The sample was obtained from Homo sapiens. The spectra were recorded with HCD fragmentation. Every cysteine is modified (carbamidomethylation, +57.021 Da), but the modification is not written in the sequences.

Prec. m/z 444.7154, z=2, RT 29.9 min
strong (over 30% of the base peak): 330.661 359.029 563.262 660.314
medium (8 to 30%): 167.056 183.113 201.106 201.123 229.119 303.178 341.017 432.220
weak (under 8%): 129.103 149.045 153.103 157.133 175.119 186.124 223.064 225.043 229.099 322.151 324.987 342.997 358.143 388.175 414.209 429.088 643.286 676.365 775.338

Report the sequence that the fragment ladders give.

The precursor has m/z 444.7154 and charge 2+, which gives a neutral mass of 887.416 Da.

From the C-terminus, the y series, with water plus one proton (19.018) as its origin:
y1 175.119: +156.101 = R
y2 303.178: +128.059 = Q
y3 432.220: +129.042 = E
y4 563.262: +131.042 = M
y5 660.314: +97.052 = P
y6 775.338: +115.024 = D
The gap from the last y ion to the whole peptide (MH+) is 113.09, which corresponds to L/I

So the match is LDPMEQR, and its mass works out to 887.417 Da. Telling L from I takes more than these masses.

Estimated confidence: confident, 99%
Peak annotations: 175.119: y1, 303.178: y2, 432.220: y3, 563.262: y4, 660.314: y5, 330.661: y5^2, 775.338: y6, 388.175: y6^2, 229.119: b2, 414.209: y3-H2O, 643.286: y5-NH3, 322.151: y5-NH3^2, 201.123: a2, 201.106: internal PM-CO, 229.099: internal PM, 358.143: internal PME